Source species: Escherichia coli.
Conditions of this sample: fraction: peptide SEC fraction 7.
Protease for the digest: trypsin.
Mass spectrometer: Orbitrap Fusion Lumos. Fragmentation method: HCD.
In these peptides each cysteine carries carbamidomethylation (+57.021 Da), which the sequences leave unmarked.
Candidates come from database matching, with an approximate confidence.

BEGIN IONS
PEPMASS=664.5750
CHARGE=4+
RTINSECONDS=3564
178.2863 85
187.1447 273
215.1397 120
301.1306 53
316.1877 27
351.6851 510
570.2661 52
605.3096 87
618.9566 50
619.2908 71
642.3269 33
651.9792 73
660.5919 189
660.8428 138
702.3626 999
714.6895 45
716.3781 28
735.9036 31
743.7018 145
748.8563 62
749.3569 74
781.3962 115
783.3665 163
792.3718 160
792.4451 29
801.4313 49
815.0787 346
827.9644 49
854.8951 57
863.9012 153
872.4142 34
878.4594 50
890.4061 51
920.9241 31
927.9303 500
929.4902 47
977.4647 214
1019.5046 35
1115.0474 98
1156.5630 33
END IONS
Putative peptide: HYEIVFMVHPDQSE(me)QVPGMIER
Confidence: tentative, 40%
Alternatives: none
Peak identities: [(702.3626, "y6"), (351.6851, "y6++"), (927.9303, "b15++"), (977.4647, "b16++"), (783.3665, "b13-H2O++"), (792.3718, "b13++"), (863.9012, "b14++"), (605.3096, "y5"), (749.3569, "b12++ isotope"), (651.9792, "b16+++"), (619.2908, "b15+++ isotope"), (748.8563, "b12++"), (854.8951, "b14-H2O++"), (301.1306, "b2"), (618.9566, "b15+++"), (801.4313, "y7"), (929.4902, "y8"), (1019.5046, "b8"), (1156.5630, "b9"), (642.3269, "b5")]